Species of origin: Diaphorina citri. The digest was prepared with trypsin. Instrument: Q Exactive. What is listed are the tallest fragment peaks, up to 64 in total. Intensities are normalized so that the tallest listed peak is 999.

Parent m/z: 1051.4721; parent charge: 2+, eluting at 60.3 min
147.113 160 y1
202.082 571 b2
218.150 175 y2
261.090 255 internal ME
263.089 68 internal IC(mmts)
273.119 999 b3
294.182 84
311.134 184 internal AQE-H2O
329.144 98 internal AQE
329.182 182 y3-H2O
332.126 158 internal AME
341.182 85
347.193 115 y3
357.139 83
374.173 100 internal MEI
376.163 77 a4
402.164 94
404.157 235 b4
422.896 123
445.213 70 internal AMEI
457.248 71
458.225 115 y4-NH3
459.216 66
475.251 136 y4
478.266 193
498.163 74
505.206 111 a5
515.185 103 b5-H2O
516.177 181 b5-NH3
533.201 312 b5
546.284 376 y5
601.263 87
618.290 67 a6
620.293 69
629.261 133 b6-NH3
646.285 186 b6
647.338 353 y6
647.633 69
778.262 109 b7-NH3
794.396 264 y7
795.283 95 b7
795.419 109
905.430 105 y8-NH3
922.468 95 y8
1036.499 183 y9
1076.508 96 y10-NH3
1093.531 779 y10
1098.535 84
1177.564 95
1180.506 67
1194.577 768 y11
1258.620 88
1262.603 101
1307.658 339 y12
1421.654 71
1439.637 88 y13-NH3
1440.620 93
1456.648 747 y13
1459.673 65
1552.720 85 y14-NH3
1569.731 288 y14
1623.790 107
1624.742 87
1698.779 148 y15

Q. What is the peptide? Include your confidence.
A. {"SNAMEIC(mmts)LTGNQFTAQEAK": 0.99}

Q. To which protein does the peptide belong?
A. Probable enoyl-CoA hydratase, mitochondrial (LOC103505438, A0A3Q0IK27), residues 40 to 58.

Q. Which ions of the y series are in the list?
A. y1, y2, y3, y4, y5, y6, y7, y8, y9, y10, y11, y12, y13, y14 and y15.